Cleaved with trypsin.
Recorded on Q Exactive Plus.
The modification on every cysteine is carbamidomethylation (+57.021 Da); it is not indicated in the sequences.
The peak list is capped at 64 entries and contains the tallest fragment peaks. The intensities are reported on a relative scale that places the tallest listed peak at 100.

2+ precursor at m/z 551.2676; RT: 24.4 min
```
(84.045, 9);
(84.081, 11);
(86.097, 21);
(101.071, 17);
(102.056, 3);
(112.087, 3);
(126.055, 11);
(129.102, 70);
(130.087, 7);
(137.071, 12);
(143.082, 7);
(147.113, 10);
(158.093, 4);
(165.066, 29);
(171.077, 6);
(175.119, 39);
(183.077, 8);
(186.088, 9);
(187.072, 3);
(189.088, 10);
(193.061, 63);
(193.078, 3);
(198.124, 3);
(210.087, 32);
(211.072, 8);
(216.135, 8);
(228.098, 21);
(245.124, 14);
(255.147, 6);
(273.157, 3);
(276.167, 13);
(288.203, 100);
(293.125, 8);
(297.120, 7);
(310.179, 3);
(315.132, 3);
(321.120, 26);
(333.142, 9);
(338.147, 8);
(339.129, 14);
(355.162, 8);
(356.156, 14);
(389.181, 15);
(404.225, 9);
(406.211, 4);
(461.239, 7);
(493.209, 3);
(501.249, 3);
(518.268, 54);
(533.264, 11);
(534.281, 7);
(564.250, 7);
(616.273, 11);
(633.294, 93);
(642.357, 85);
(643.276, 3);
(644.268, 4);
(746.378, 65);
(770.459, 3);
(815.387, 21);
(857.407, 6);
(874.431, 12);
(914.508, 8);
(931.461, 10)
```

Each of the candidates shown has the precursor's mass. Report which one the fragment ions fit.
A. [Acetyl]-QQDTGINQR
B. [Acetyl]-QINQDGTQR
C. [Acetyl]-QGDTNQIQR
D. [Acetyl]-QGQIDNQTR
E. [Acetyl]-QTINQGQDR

D, sequence [Acetyl]-QGQIDNQTR.

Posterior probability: 85%
Ions assigned:
imm(Q-NH3): 84.05
imm(L/I): 86.10
imm(Q): 101.07
imm(R-NH3): 112.09
a1+: 143.08
y1-NH3+: 158.09
b1+: 171.08
y1+: 175.12
internal GQ: 186.09
b2-H2O+: 210.09
b2-NH3+: 211.07
b2+: 228.10
y2+: 276.17
b3-H2O+: 338.15
b3-NH3+: 339.13
b3+: 356.16
y3+: 404.23
y4+: 518.27
y5-NH3+: 616.27
y5+: 633.29
y6+: 746.38
y7-NH3+: 857.41
y7+: 874.43
y8+: 931.46